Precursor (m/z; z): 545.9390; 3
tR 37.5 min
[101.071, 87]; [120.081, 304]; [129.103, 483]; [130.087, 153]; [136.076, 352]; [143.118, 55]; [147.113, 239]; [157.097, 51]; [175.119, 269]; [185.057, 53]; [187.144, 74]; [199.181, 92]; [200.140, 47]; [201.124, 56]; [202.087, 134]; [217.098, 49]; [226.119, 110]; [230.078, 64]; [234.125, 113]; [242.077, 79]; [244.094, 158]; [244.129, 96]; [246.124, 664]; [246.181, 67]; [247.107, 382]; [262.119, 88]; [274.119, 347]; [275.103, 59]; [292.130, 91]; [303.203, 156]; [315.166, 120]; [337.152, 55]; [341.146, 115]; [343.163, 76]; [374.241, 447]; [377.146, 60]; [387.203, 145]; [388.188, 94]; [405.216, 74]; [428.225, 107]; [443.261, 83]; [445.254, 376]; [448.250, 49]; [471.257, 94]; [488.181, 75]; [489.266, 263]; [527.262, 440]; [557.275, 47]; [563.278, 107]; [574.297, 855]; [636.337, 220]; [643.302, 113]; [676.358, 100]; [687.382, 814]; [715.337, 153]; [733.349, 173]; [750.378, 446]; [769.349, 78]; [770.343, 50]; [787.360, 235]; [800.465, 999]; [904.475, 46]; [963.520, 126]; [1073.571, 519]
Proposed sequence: KDNIGDSGVNFDAGVK
Conf.: 99%
Alternatives: n/a
Chemical formula: C69H110N20O26
Monoisotopic mass: 1634.7900 Da
Bonds covered: 11 of 15
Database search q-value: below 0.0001
Protein match: Major surface protein (FUT82_13720, A0AAE6IVI7)
Residues: 216-231
Precursor neutral mass: 1634.795 Da
Labelled peaks:
| m/z | ion |
|---|---|
| 147.113 | y1 |
| 246.181 | y2 |
| 303.203 | y3 |
| 374.241 | y4 |
| 489.266 | y5 |
| 636.337 | y6 |
| 750.378 | y7 |
| 244.129 | b2 |
| 471.257 | b4 |
| 643.302 | b6 |
| 787.360 | b8 |
| 129.103 | y1-H2O |
| 130.087 | y1-NH3 |
| 733.349 | y7-NH3 |
| 226.119 | b2-H2O |
| 341.146 | b3-NH3 |
| 769.349 | b8-H2O |
| 770.343 | b8-NH3 |
| 443.261 | a4 |
| 244.094 | DAG internal |
| 343.163 | DNI internal |
| 377.146 | NFD internal |
| 120.081 | imm. F |
Probably mixed in: QYLIENGVR, 2+, precursor 546.30. Ions: y1 175.119, b2 292.130, b3 405.216, y4 445.254, y5 574.297, y6 687.382, y7 800.465, y8 963.520

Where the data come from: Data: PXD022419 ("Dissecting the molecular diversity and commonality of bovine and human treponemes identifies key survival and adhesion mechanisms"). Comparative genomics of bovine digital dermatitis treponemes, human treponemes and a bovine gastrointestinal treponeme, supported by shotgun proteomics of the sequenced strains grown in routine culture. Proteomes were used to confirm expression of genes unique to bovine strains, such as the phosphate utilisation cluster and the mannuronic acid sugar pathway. Experimental condition: material: cell pellet. Peptides were generated by digestion with trypsin. The instrument used was Q Exactive.